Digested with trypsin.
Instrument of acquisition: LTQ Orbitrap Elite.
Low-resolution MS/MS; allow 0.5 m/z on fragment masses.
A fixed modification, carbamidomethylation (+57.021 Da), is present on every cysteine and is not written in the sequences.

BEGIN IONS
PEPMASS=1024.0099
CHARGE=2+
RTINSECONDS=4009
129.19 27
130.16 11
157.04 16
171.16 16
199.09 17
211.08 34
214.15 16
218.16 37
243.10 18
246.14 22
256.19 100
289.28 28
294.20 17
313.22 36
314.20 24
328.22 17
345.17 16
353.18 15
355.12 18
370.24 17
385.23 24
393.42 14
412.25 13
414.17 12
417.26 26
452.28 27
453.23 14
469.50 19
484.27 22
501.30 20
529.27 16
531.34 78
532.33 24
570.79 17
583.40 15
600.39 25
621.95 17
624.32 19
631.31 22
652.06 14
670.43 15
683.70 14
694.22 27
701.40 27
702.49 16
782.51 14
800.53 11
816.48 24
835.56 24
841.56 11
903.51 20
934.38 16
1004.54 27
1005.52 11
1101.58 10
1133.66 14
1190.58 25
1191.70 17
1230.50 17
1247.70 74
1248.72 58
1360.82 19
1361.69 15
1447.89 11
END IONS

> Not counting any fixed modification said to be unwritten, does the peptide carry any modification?
None to report.

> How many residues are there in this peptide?
Number of residues: 21.

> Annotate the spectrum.
256.19 b3
531.34 y5
1247.70 y13
1248.72 y13 M+1
218.16 y2
289.28 y3
1004.54 y10
452.28 b5-NH3
701.40 y7
129.19 a2 or y1-H2O
417.26 y4
600.39 b6
1190.58 y12
816.48 y8
532.33 y5 M+1
903.51 y9
1360.82 y14
624.32 y13^2
1191.70 y12 M+1
157.04 b2
670.43 b7-NH3
583.40 b6-NH3
1361.69 y14 M+1
782.51 b8-H2O
1133.66 y11
1447.89 y15
1005.52 y10 M+1
800.53 b8

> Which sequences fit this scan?
GVVVNMSLGGETSDAVNQAAK - very strong

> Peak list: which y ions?
y2, y3, y4, y5, y7, y8, y9, y10, y11, y12, y13, y14 and y15.